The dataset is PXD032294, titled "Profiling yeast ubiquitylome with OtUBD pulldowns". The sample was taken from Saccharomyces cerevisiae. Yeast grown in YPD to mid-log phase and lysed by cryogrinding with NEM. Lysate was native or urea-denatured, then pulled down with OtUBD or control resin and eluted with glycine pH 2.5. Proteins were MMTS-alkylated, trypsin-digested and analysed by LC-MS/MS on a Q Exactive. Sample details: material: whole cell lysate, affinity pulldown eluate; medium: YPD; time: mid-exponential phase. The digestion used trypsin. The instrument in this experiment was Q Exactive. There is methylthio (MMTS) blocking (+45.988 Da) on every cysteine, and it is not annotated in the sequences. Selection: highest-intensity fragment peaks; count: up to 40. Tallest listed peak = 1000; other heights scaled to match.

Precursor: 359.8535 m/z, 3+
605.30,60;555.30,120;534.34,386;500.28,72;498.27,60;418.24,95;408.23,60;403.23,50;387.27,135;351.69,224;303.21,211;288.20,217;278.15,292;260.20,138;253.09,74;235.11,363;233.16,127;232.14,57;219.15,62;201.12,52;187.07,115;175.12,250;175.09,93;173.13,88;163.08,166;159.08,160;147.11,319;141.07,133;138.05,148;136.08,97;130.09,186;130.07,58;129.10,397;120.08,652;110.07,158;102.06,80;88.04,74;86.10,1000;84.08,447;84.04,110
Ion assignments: 175.12: y1 +R, 303.21: y2 +K, 418.24: y3 +D, 555.30: y4 +H, 278.15: y4(2+), 351.69: y5(2+) +F, 408.23: y6(2+) +L, 88.04: a1, 235.11: a2, 253.09: internal HD, 84.08: immonium K-NH3, 86.10: immonium L/I, 110.07: immonium H, 120.08: immonium F
ID: DFLFHDKR - 99%
Modifications: none
Elemental formula: C50H72N14O13
Calculated monoisotopic mass: 1076.5403 Da
Precursor error: -1.5 ppm
Matched intensity: 53%
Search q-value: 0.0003
From protein: Uncharacterized protein YGR017W (YGR017W, P53210)